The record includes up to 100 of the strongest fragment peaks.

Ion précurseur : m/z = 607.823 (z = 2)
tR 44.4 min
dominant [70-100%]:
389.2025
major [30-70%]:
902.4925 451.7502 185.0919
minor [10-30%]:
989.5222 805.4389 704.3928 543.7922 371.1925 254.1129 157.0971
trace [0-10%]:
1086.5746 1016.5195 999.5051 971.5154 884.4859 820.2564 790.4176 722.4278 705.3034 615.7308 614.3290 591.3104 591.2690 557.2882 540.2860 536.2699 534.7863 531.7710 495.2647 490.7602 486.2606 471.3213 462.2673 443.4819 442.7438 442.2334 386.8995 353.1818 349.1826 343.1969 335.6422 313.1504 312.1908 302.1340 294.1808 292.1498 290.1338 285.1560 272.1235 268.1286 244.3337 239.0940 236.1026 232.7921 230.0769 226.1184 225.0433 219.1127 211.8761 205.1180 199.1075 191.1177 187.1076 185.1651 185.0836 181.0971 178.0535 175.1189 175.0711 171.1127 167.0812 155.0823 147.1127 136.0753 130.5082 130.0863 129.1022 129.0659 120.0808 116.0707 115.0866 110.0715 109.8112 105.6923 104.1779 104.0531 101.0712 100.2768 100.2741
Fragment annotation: 902.4925 -> y8; 451.7502 -> y8 2+; 543.7922 -> y10 2+; 989.5222 -> y9; 704.3928 -> y6; 805.4389 -> y7; 591.3104 -> y5; 495.2647 -> y9 2+; 462.2673 -> y4; 101.0712 -> a2; 1086.5746 -> y10; 353.1818 -> int. APSP; 175.1189 -> y1; 349.1826 -> y3; 534.7863 -> y10-H2O 2+; 313.1504 -> b4; 129.0659 -> b2; 294.1808 -> int. PTL-H2O; 226.1184 -> b3; 486.2606 -> y9-H2O 2+; 442.7438 -> y8-H2O 2+; 312.1908 -> int. PTL; 971.5154 -> y9-H2O; 884.4859 -> y8-H2O; 285.1560 -> a4
Best candidate: GAPSPTLELSSR (0.99)
Modified residues: none | Elemental formula: C51H87N15O19 | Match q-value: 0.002 | Measured neutral mass: 1213.631 Da | Order not fixed by the main ion series: G1-A2

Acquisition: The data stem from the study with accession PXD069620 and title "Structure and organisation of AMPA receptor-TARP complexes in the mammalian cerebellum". This sample is of Sus scrofa domesticus origin. Recorded for this sample: material: cerebellar synaptosome AMPA receptor complexes; treatment: GluA4 nanobody (Nb74) pull-down. Protease for the digest: trypsin. Data were collected with HCD fragmentation on Q Exactive Plus.